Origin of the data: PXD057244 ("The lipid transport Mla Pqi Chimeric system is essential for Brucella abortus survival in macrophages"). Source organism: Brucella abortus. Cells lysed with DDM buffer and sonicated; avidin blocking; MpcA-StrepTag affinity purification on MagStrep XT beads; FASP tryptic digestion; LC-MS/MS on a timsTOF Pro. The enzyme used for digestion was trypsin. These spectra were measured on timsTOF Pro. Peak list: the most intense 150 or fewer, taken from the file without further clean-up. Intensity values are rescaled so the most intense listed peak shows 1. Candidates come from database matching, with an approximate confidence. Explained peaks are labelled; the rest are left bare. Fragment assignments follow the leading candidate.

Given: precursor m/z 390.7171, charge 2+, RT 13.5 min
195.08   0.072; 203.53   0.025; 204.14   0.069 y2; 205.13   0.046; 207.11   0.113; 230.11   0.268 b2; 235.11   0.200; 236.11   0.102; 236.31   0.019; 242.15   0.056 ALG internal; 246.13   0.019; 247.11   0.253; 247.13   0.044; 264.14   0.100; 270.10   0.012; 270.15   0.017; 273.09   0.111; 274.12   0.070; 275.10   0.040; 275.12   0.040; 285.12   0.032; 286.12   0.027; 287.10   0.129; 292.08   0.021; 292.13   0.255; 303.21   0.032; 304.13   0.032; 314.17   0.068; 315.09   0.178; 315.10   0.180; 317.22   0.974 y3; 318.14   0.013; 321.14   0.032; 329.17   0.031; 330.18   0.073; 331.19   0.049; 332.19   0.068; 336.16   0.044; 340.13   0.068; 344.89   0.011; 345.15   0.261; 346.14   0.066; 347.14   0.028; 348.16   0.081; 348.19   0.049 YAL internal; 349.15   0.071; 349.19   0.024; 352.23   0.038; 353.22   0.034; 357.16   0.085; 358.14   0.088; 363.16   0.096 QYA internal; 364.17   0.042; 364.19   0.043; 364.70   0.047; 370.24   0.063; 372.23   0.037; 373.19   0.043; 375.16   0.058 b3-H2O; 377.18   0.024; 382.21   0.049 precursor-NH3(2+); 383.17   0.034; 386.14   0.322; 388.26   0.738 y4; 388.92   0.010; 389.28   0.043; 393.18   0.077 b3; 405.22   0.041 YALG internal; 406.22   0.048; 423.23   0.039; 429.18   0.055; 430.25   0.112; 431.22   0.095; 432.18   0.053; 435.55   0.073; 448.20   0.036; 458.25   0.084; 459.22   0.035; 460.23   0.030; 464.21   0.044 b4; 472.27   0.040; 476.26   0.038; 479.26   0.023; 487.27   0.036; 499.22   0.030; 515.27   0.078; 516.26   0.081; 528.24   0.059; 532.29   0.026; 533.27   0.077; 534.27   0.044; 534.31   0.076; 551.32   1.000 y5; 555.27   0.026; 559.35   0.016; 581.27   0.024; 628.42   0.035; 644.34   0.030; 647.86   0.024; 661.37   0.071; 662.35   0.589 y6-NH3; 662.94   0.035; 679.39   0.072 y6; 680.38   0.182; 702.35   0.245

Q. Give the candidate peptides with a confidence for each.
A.
1) TQYALGK (prob. 98%)

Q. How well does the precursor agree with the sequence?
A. The calculated value is m/z 390.7162, and the resulting error is +2.4 ppm.

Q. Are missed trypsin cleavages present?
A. There are none.